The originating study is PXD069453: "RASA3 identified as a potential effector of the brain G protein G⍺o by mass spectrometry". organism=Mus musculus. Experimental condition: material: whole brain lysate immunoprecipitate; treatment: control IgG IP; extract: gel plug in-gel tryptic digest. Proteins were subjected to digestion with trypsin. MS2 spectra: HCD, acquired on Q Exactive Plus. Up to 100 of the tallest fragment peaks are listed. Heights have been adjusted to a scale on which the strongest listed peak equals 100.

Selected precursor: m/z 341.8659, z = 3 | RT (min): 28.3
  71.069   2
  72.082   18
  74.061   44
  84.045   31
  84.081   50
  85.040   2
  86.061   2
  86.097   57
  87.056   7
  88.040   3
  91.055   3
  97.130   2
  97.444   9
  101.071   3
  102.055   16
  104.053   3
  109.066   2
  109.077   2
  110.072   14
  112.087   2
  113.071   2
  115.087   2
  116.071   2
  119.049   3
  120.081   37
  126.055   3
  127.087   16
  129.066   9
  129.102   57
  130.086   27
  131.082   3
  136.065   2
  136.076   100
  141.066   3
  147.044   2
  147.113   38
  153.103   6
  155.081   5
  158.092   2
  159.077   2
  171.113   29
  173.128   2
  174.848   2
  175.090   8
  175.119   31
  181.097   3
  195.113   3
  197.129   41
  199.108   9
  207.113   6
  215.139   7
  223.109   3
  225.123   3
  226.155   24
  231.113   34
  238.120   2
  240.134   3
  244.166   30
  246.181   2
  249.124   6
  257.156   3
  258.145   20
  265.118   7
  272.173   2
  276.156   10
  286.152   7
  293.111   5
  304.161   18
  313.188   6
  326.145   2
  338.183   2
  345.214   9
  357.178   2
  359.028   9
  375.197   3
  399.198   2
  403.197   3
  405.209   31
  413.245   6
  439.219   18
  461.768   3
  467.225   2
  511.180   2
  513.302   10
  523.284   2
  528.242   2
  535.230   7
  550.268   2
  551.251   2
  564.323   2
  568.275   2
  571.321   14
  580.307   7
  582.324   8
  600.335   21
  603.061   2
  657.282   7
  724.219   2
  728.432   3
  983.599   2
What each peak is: 147.113 [y1 +K] | 74.061 [y1^2] | 244.166 [y2 +P] | 345.214 [y3 +T] | 513.302 [y5 +PA] | 257.156 [y5^2] | 600.335 [y6 +S] | 728.432 [y7 +K] | 413.245 [y8^2 +P] | 461.768 [y9^2 +P] | 199.108 [b2 +TP] | 129.102 [y1-H2O] | 130.086 [y1-NH3] | 226.155 [y2-H2O] | 582.324 [y6-H2O] | 181.097 [b2-H2O] | 171.113 [a2] | 313.188 [internal-PKS] | 357.178 [internal-SPAT] | 84.081 [K-NH3 immonium]
Sequence: TPPKSPATPK (prob. 99%)
Formula: C46H78N12O14
Theoretical neutral mass: 1022.5760 Da
Bonds covered: 8 of 9